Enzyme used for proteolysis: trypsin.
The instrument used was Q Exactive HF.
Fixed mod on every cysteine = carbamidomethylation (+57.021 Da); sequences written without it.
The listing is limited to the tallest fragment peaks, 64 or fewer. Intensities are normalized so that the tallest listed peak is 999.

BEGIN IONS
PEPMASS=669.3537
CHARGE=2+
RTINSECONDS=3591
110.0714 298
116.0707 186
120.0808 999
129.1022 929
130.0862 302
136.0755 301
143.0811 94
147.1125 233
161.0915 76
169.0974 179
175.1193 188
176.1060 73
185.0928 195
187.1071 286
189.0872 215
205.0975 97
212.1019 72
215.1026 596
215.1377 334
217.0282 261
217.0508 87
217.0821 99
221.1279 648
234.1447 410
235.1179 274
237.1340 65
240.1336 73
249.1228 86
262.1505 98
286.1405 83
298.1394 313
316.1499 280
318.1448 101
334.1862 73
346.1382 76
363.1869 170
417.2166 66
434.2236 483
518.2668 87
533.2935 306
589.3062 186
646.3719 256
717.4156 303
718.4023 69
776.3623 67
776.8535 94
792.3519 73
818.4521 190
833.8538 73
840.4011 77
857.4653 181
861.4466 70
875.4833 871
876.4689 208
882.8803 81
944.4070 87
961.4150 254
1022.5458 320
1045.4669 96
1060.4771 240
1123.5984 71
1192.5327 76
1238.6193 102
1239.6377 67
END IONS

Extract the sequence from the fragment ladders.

Given a precursor m/z of 669.3537 and a charge of 2+, the neutral mass equals 1336.693 Da.

y series, C-terminal end first, starting from the mass of water plus a proton (19.018):
y1 147.1125: +128.0947 = K
y2 234.1447: +87.0322 = S
y3 363.1869: +129.0422 = E
y4 434.2236: +71.0367 = A
y5 533.2935: +99.0699 = V
y6 646.3719: +113.0784 = L/I
y7 717.4156: +71.0437 = A
y9 875.4833: +158.0677 = a gap (could be A + S, or G + T, in either order)
y10 1022.5458: +147.0625 = F
y11 1123.5984: +101.0526 = T
y12 1238.6193: +115.0209 = D
Between the last y ion and the whole peptide (MH+): 99.08 = V

The b series goes from the N-terminus, and its starting value is a proton (1.007):
b2 215.1026: +214.0953 = a gap (could be D + V, in either order)
b3 316.1499: +101.0473 = T

Result: VDTF<gap 158.0677>ALVAESK, incomplete where a mass is shown. I and L are not distinguished.

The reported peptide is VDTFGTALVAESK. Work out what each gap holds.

The gap of 158.0677 is GT, calculated 158.069.
Calculated mass 1336.687 Da; observed 1336.693 Da.

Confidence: 0.99
Ions assigned: 120.0808: imm(F) | 129.1022: y1-H2O | 130.0862: y1-NH3 | 147.1125: y1 | 187.1071: a2 | 189.0872: internal-DT-CO | 205.0975: internal-FG | 215.1026: b2 | 217.0821: internal-DT | 221.1279: internal-TF-CO | 234.1447: y2 | 249.1228: internal-TF | 298.1394: b3-H2O | 316.1499: b3 | 363.1869: y3 | 434.2236: y4 | 533.2935: y5 | 646.3719: y6 | 717.4156: y7 | 857.4653: y9-H2O | 875.4833: y9 | 1022.5458: y10 | 1123.5984: y11 | 1238.6193: y12